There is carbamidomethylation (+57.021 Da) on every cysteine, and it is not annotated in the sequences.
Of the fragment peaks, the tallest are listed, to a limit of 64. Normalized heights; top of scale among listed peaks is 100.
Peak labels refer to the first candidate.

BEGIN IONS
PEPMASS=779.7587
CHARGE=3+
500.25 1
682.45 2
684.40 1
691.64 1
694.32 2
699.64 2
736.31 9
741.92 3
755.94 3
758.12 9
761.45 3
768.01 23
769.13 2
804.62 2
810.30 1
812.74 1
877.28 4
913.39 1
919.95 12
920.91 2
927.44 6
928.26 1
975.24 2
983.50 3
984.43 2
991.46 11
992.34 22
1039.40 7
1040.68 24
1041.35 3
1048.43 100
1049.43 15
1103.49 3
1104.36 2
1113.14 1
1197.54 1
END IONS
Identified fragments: 755.94 y12++, 927.44 y15++ +TEI, 992.34 y16++ +E, 1048.43 y17++ +L, 682.45 y11-H2O++, 736.31 y18-H2O+++
Sequence: LQLETEIEALKEELLFM(+31.99)KK
Confidence: likely
Next best: none close
Neutral mass: 2336.254 Da

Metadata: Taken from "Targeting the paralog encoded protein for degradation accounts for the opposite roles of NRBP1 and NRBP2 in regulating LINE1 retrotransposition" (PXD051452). Origin (species): Homo sapiens. Conditions of this sample: strain: MCF-7; material: cells; extract: immunoprecipitate, in-gel trypsin digest. The peptides come from proteins digested with trypsin. Low-resolution MS/MS; allow 0.5 m/z on fragment masses.